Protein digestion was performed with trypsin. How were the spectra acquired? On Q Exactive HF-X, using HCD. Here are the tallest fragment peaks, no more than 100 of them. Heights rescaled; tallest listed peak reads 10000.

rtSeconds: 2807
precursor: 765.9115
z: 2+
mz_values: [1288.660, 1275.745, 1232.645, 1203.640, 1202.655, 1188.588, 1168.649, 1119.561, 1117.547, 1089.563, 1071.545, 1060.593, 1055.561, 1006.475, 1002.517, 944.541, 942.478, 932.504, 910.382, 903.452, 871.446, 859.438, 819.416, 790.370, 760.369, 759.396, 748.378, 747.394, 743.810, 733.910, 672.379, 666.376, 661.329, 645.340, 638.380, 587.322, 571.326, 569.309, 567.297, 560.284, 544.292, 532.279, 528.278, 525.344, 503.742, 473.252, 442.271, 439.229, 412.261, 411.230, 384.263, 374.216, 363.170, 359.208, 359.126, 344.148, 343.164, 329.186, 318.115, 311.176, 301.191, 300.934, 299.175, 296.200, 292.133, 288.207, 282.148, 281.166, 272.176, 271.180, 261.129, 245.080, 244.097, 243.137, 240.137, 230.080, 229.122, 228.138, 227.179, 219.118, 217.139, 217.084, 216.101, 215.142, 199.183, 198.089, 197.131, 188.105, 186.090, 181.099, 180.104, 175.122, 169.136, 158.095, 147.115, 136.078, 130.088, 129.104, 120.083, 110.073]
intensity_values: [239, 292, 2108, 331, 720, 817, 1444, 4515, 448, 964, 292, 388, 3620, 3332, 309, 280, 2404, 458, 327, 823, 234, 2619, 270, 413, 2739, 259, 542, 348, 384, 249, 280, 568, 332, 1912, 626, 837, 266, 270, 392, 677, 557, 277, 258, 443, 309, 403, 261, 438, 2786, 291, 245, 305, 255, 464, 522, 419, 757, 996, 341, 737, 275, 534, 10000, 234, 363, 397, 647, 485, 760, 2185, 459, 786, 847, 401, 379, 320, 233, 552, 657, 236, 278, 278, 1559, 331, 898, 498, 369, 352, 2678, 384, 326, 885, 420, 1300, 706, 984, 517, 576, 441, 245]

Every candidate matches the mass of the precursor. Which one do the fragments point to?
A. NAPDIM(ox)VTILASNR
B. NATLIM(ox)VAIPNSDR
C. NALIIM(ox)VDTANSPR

C, i.e. NALIIM(ox)VDTANSPR.

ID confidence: 99%
Marked peaks:
m/z 299.175: b3
m/z 1119.561: y10
m/z 1055.561: y10-64
m/z 1006.475: y9
m/z 412.261: b4
m/z 760.369: y7
m/z 186.090: b2
m/z 859.438: y8
m/z 942.478: y9-64
m/z 271.180: a3
m/z 1232.645: y11
m/z 645.340: y6
m/z 1168.649: y11-64
m/z 158.095: a2
m/z 199.183: int(LI-28)
m/z 175.122: y1
m/z 272.176: y2
m/z 560.284: y10^2
m/z 227.179: int(LI)
m/z 282.148: b3-17
m/z 544.292: y5
m/z 281.166: b3-18
m/z 359.208: y3
m/z 261.129: int(IM(ox))
m/z 525.344: b5
m/z 473.252: y4
m/z 503.742: y9^2
m/z 374.216: int(IIM(ox))
m/z 672.379: b6
m/z 217.084: int(DT)
m/z 733.910: precursor-64^2
m/z 384.263: a4